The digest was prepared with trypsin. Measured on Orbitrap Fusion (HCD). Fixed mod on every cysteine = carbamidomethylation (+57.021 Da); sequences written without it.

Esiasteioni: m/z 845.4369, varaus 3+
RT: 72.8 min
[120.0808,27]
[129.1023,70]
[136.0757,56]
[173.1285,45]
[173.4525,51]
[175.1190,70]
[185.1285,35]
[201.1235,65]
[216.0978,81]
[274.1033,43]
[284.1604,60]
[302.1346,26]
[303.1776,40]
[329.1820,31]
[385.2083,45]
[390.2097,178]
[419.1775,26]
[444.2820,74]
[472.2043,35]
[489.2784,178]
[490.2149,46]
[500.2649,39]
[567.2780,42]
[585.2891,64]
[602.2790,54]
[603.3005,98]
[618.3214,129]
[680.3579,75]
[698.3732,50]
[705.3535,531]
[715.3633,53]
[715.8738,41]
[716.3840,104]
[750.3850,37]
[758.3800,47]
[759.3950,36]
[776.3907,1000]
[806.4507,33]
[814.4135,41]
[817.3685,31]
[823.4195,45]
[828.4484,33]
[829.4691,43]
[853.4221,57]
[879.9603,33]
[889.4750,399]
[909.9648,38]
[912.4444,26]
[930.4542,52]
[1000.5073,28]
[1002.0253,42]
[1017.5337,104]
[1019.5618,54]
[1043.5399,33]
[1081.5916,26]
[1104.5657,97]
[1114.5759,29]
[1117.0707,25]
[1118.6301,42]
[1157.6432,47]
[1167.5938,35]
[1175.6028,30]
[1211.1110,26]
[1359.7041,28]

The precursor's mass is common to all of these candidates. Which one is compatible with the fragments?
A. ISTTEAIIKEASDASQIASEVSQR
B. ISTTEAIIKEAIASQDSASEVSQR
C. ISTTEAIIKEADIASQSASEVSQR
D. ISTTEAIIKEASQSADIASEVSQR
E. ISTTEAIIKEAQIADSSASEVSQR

A
Matching the b and y ions to the spectrum gives 28 for A, 19 for B, 19 for C, 21 for D and 19 for E.

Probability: 0.99
Fragment ions: 173.1285 a2 | 175.1190 y1 | 185.1285 AI internal | 201.1235 b2 | 216.0978 SQ internal | 274.1033 ASD internal | 284.1604 b3-H2O | 302.1346 TEA internal | 303.1776 y2 | 329.1820 KEA internal | 385.2083 b4-H2O | 390.2097 y3 | 419.1775 STTE internal | 489.2784 y4 | 500.2649 y9-H2O(2+) | 585.2891 b6-H2O | 603.3005 b6 | 618.3214 y5 | 680.3579 b13(2+) | 698.3732 b7-H2O | 705.3535 y6 | 715.8738 b14(2+) | 716.3840 b7 | 750.3850 b15-H2O(2+) | 758.3800 y7-H2O | 759.3950 b15(2+) | 776.3907 y7 | 814.4135 b16-H2O(2+) | 823.4195 b16(2+) | 829.4691 b8 | 853.4221 y16(2+) | 879.9603 b17(2+) | 889.4750 y8 | 909.9648 y17(2+) | 1000.5073 y9-NH3 | 1002.0253 y19(2+) | 1017.5337 y9 | 1104.5657 y10 | 1117.0707 y21(2+) | 1157.6432 b11 | 1167.5938 y22(2+) | 1175.6028 y11 | 1211.1110 y23(2+) | 1359.7041 b13